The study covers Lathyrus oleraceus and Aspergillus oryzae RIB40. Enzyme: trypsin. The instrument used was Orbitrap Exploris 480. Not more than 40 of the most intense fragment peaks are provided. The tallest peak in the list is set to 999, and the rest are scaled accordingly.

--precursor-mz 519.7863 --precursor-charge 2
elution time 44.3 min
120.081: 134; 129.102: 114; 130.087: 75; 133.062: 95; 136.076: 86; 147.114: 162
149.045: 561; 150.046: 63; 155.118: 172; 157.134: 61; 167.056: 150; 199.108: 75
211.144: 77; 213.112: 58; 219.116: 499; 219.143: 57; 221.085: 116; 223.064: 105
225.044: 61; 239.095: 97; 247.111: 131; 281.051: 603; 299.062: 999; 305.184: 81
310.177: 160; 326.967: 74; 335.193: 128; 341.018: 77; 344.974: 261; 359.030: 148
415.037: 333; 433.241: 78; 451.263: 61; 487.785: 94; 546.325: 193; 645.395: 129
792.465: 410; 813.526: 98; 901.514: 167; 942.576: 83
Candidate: M(+15.99)VFVLQGTK (near certain, 99%)
Molecular formula: C47H79N11O13S | Calculated monoisotopic mass: 1037.5580 Da | Precursor mass error: +0.1 ppm | Explained intensity: 28% | Bonds covered: 6 of 8 | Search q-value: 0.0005 | Species: Aspergillus oryzae | Neutral mass: 1037.558 Da | Residues whose order the peaks leave open: M1-V2, G7-T8
Interpreted peaks:
147.114: y1
305.184: y3
433.241: y4
546.325: y5
645.395: y6
792.465: y7
247.111: b2
129.102: y1-H2O
130.087: y1-NH3
219.116: a2
120.081: immonium F